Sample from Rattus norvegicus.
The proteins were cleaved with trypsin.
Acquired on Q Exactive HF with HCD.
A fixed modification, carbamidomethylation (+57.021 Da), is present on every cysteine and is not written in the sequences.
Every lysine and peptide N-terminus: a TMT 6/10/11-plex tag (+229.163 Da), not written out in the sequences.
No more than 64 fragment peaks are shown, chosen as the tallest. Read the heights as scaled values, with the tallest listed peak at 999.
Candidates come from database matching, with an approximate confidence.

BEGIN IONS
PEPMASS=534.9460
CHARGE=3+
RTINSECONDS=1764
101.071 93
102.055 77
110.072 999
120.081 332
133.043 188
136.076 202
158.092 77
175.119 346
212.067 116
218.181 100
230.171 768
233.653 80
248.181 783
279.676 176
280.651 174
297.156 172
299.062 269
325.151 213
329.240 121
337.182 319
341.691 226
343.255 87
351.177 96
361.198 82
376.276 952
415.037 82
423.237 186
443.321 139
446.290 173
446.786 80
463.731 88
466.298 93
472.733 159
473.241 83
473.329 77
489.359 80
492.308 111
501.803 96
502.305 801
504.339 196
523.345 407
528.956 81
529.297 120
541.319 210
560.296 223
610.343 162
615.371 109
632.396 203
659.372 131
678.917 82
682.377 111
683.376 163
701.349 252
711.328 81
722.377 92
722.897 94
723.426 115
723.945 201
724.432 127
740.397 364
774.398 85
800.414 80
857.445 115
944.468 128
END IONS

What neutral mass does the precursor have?
Take the m/z, subtract 1.00728, multiply what remains by 3, and you get 1601.816 Da.

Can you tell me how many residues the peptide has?
Its length is 11 residues.

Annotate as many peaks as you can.
175.119: y1; 423.237: y3; 560.296: y4; 280.651: y4^2; 659.372: y5; 774.398: y6; 329.240: b1; 466.298: b2; 233.653: b2^2; 682.377: b4; 341.691: b4^2; 944.468: b6; 472.733: b6^2; 158.092: y1-NH3; 463.731: b6-H2O^2; 110.072: imm(H); 120.081: imm(F); 230.171: intact tag

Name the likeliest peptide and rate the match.
- VHTDFDVHTFR: 0.99